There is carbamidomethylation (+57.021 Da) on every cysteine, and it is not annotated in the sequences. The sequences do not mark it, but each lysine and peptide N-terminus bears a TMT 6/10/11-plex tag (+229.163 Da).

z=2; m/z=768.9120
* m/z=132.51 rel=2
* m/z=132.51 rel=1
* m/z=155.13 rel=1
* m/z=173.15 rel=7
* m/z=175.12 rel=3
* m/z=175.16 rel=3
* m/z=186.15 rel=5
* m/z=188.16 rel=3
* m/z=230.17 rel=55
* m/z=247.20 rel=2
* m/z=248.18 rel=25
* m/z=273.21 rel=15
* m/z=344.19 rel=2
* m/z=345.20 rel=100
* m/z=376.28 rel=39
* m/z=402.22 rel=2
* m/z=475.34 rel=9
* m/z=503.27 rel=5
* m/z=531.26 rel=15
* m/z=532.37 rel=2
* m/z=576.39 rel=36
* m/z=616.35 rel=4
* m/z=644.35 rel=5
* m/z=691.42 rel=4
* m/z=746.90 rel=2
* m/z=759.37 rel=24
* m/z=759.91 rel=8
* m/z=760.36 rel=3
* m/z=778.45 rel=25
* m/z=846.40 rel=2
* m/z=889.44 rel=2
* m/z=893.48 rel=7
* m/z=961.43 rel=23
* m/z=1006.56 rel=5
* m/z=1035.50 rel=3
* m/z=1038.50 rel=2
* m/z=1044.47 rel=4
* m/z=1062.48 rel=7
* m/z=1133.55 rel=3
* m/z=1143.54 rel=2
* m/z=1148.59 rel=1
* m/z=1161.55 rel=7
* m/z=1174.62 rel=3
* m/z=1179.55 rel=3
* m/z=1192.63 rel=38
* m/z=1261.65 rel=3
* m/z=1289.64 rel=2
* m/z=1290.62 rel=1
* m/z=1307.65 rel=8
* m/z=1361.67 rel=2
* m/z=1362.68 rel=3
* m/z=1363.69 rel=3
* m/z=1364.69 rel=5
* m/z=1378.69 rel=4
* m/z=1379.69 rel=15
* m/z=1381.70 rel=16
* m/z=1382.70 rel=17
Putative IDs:
- N(deam)GEIDSDTVK | 99%
Mods: deamidation on N1
Molecular formula: C59[13C]8H111N13[15N]2O25
Calculated monoisotopic mass: 1535.8085 Da
Error: +0.6 ppm
Intensity explained: 72%
Backbone bonds with an ion: 9 of 9
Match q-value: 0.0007
Residues whose order the peaks leave open: none
Peaks accounted for: cleaved tag 230.17 | b1 345.20 | y1 376.28 | b2 402.22 | y2 475.34 | a3 503.27 | b3 531.26 | y3 576.39 | a4 616.35 | b4 644.35 | y4 691.42 | b5 759.37 | precursor-18(2+) 759.91 | y5 778.45 | b6 846.40 | y6 893.48 | b7 961.43 | y7 1006.56 | b8-18 1044.47 | b8 1062.48 | a9 1133.55 | b9-18 1143.54 | b9 1161.55 | y9-18 1174.62 | y9 1192.63

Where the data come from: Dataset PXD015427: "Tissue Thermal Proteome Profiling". Organism(s): Rattus norvegicus. Cleavage enzyme: trypsin. Fragment spectra were generated by HCD and measured on Q Exactive.